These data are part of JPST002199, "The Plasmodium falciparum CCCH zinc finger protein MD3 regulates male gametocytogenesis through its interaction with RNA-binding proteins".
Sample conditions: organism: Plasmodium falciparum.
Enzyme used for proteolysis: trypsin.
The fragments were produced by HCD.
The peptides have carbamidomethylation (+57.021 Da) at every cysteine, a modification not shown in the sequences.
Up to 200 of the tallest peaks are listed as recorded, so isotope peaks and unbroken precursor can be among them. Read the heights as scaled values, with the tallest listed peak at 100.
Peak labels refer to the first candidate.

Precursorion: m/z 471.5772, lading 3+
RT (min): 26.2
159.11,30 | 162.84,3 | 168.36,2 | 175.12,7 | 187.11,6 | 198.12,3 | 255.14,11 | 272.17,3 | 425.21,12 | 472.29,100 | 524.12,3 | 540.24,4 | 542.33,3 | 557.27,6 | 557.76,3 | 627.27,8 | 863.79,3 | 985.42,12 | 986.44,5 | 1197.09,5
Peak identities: 175.12 y1 | 425.21 y3 | 540.24 y4 | 627.27 y5 | 985.42 y9 | 557.27 y10++ | 187.11 b2 | 542.33 b6 | 159.11 a2
Candidate: SVLKGGPFSDSYR 99%
PTMs: none | Elemental formula: C63H97N17O20 | Monoisotopic mass: 1411.7096 Da | Backbone bonds with an ion: 8 of 12 | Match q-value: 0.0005 | Observed mass: 1411.710 Da